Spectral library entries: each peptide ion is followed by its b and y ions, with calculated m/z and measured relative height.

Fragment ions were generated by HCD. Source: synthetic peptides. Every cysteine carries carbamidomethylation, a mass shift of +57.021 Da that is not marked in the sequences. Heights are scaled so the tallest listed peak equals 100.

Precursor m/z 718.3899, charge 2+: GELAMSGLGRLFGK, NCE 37
147.113 7 y1
187.071 43 b2
204.134 14 y2
300.155 65 b3
351.203 8 y3
371.193 20 b4
424.261 2 y8^2
464.287 5 y4
467.777 5 y9^2
533.297 9 y10^2
568.816 7 y11^2
620.388 2 y5
625.358 2 y12^2
677.409 22 y6
790.493 10 y7
847.515 46 y8
934.547 100 y9
972.493 6 b10
1065.587 67 y10
1136.625 40 y11
1232.646 2 b12
1249.708 6 y12

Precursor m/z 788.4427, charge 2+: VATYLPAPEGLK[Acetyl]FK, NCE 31
171.113 5 b2
272.160 10 b3
294.181 1 y2
430.747 7 y7^2
435.224 4 b4
464.287 8 y3
514.792 4 y9^2
548.308 4 b5
571.334 3 y10^2
577.371 1 y4
634.392 7 y5
763.435 1 y6
860.488 36 y7
931.525 7 y8
1028.578 100 y9
1141.662 8 y10
1304.725 2 y11

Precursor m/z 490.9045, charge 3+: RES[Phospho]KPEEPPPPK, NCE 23
147.113 8 y1
244.166 51 y2
268.166 29 y5^2
286.151 25 b2
341.218 21 y3
404.173 11 b6^2
438.271 16 y4
445.735 60 y8^2
468.695 73 b7^2
509.782 10 y9^2
517.221 100 b8^2
535.324 86 y5
565.748 70 b9^2
581.244 15 b4
593.281 6 y10^2
614.274 71 b10^2
662.800 17 b11^2
664.366 11 y6
890.462 7 y8
936.382 12 b7

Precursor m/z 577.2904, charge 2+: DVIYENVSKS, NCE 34
106.050 6 y1
215.103 100 b2
234.145 19 y2
321.177 28 y3
328.187 24 b3
413.701 2 y7^2
420.245 8 y4
470.243 4 y8^2
491.250 2 b4
534.288 17 y5
620.293 2 b5
663.331 28 y6
826.394 55 y7
939.478 27 y8

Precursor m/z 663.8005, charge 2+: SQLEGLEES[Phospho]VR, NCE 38
175.119 25 y1
216.098 100 b2
274.187 15 y2
329.182 12 b3
869.376 7 y7

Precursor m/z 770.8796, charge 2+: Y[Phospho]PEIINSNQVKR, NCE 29
175.119 36 y1
303.214 8 y2
341.090 68 b2
423.233 2 y7^2
470.132 19 b3
479.775 3 y8^2
536.317 12 y9^2
583.216 35 b4
600.838 18 y10^2
644.384 7 y5
649.365 45 y11^2
696.300 19 b5
731.416 27 y6
810.343 6 b6
845.459 72 y7
958.543 100 y8
1071.627 30 y9
1200.670 13 y10
1238.545 10 b10

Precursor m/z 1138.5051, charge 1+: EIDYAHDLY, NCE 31
243.134 5 b2
358.161 25 b3
521.224 14 b4
547.251 82 y4
592.261 13 b5
618.288 15 y5
729.320 34 b6
781.352 10 y6
844.347 100 b7
896.378 6 y7
957.431 32 b8

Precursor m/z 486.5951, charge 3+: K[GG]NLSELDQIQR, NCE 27
175.119 23 y1
208.634 4 y3^2
272.664 5 y4^2
279.156 2 b4^2
303.178 52 y2
330.177 6 y5^2
343.677 3 b5^2
357.188 16 b2
386.719 8 y6^2
400.219 3 b6^2
416.262 60 y3
457.733 6 b7^2
470.272 28 b3
544.320 61 y4
557.304 16 b4
608.320 6 y10^2
659.347 100 y5
686.347 98 b5
772.431 32 y6
799.431 20 b6
901.474 13 y7
914.458 11 b7
988.506 5 y8
1042.516 11 b8

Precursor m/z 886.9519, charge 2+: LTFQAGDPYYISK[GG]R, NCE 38
175.119 10 y1
215.139 6 b2
417.257 2 y2
490.266 1 b4
504.289 11 y3
520.780 1 y7^2
617.373 9 y4
780.436 11 y5
943.500 4 y6
1040.552 100 y7
1155.579 3 y8
1212.601 12 y9
1283.638 12 y10
1411.696 2 y11

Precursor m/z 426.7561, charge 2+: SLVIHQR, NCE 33
175.119 37 y1
201.123 65 b2
277.164 16 y4^2
300.192 16 b3
303.178 22 y2
326.698 15 y5^2
383.240 6 y6^2
440.236 76 y3
553.320 100 y4
652.389 100 y5

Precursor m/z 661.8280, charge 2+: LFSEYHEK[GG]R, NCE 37
175.119 90 y1
261.160 28 b2
417.257 81 y2
531.752 20 y7^2
546.299 37 y3
683.358 70 y4
846.422 51 y5
975.464 21 y6
1062.496 100 y7